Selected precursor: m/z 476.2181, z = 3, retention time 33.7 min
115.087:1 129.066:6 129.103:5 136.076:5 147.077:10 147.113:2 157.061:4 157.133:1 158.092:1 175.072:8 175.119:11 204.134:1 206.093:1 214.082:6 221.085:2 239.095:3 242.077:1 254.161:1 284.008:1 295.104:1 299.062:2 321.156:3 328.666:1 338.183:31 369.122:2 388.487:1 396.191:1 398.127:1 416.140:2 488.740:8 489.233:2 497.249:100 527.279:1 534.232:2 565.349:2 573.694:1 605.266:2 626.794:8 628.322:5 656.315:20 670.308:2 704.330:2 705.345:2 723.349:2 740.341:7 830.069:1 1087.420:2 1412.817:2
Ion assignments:
* 175.119 = y1
* 338.183 = y2
* 740.341 = y5
* 497.249 = y7²⁺
* 626.794 = y10²⁺
* 670.308 = y11²⁺
* 175.072 = b2
* 158.092 = y1-NH3
* 321.156 = y2-NH3
* 488.740 = y7-NH3²⁺
* 157.061 = b2-H2O
* 214.082 = b3-H2O
* 416.140 = b5-H2O
* 147.077 = a2
* 254.161 = int(PR)
* 527.279 = int(PRSW)
* 656.315 = int(PRSWE)
* 136.076 = immonium Y
Likeliest peptide: SSGSDPRSWEYR
Posterior probability: 99%
PTMs: none
Elemental formula: C60H87N19O22
Calculated monoisotopic mass: 1425.6273 Da
Mass error: +3.6 ppm
Backbone bonds with an ion: 6 of 11

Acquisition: Sample organism: Homo sapiens. Protein cleavage by trypsin. Acquired with HCD fragmentation.